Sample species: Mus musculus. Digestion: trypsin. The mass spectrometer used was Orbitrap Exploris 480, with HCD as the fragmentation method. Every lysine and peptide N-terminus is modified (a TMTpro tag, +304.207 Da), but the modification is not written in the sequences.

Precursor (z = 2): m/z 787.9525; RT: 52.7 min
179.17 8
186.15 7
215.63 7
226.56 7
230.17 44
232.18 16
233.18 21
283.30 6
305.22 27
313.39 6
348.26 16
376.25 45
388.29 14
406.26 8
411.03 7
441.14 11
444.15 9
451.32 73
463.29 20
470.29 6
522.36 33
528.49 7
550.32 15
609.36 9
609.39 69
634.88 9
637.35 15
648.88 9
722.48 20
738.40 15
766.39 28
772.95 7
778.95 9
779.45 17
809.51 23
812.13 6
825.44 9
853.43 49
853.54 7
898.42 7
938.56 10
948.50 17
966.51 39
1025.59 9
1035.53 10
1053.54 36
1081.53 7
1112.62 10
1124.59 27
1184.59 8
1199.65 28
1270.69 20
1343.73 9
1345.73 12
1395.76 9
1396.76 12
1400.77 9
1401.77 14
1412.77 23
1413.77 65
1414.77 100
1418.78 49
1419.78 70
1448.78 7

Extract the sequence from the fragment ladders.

The precursor's neutral mass is 1573.890 Da, given m/z 787.9525 and charge 2+.

y series, C-terminal end first, starting from the mass of water plus a proton (19.018):
y1 451.32: +432.30 = K(+304.21)
y2 522.36: +71.04 = A
y3 609.39: +87.03 = S
y4 722.48: +113.09 = L/I
y5 809.51: +87.03 = S
y6 938.56: +129.05 = E
y7 1025.59: +87.03 = S
y8 1112.62: +87.03 = S
y9 1199.65: +87.03 = S
Subtract the last y ion from the whole peptide (MH+): 375.25 = A with the terminal +304.21

b fragments, read from the N-terminus, starting with one proton (1.007):
b1 376.25: +375.24 = A with the terminal +304.21
b2 463.29: +87.04 = S
b3 550.32: +87.03 = S
b4 637.35: +87.03 = S
b5 766.39: +129.04 = E
b6 853.43: +87.04 = S
b7 966.51: +113.08 = L/I
b8 1053.54: +87.03 = S
b9 1124.59: +71.05 = A
Gap between the last b ion and the whole peptide (MH+, less water): 432.30 = K(+304.21)

The spectrum is assigned to ASSSESLSAK, calculated mass 1573.881 Da. The mass differences alone cannot distinguish L from I.

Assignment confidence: 99%
Labelled peaks:
* 305.22 = tag ion
* 348.26 = a1
* 376.25 = b1
* 451.32 = y1
* 463.29 = b2
* 522.36 = y2
* 550.32 = b3
* 609.39 = y3
* 637.35 = b4
* 722.48 = y4
* 738.40 = a5
* 766.39 = b5
* 778.95 = prec-H2O++
* 779.45 = prec-H2O++ iso1
* 809.51 = y5
* 825.44 = a6
* 853.43 = b6
* 938.56 = y6
* 948.50 = b7-H2O
* 966.51 = b7
* 1025.59 = y7
* 1035.53 = b8-H2O
* 1053.54 = b8
* 1112.62 = y8
* 1124.59 = b9
* 1199.65 = y9